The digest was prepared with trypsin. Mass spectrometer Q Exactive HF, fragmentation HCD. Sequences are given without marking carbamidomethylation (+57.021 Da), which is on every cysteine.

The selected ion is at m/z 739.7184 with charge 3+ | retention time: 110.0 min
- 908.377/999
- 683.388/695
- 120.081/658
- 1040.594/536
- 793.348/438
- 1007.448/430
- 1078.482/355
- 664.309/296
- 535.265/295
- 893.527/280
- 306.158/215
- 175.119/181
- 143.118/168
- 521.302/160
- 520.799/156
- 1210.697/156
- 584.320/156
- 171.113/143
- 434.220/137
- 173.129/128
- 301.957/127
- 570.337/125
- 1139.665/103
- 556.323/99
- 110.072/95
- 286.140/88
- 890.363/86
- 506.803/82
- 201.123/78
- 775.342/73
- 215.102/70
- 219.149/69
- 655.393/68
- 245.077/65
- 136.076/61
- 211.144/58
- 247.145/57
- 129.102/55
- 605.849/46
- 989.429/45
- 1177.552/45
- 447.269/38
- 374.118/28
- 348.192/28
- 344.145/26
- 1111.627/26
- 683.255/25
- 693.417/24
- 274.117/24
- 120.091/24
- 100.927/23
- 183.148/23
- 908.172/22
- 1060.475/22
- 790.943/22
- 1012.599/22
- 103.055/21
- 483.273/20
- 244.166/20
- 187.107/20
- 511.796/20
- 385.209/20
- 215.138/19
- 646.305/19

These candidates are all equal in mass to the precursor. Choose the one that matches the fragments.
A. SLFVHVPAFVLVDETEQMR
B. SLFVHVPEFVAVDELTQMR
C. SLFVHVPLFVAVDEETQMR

C - SLFVHVPLFVAVDEETQMR. b and y ions matched: 15 for A, 9 for B and 22 for C.

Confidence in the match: very strong
Ions assigned: 110.07 [imm(H)], 120.08 [imm(F)], 143.12 [int(VA-28)], 171.11 [int(VA)], 173.13 [a2], 175.12 [y1], 183.15 [int(PL-28)], 187.11 [int(VD-28)], 201.12 [b2], 211.14 [int(PL)], 215.10 [int(VD)], 219.15 [int(FV-28)], 245.08 [int(DE)], 247.15 [int(FV)], 286.14 [int(AVD)], 306.16 [y2], 344.15 [int(VDE)], 348.19 [b3], 374.12 [int(DEE)], 385.21 [int(VAVD)], 434.22 [y3], 447.27 [int(HVPL)], 483.27 [int(FVHV)], 511.80 [b9-18^2], 520.80 [b9^2], 521.30 [b9^2+i], 535.27 [y4], 556.32 [a5], 570.34 [b10^2], 584.32 [b5], 605.85 [b11^2], 646.31 [y5-18], 655.39 [b12^2], 664.31 [y5], 683.39 [b6], 775.34 [y6-18], 793.35 [y6], 890.36 [y7-18], 893.53 [b8], 908.38 [y7], 989.43 [y8-18], 1007.45 [y8], 1012.60 [a9], 1040.59 [b9], 1060.48 [y9-18], 1078.48 [y9], 1139.67 [b10], 1177.55 [y10], 1210.70 [b11]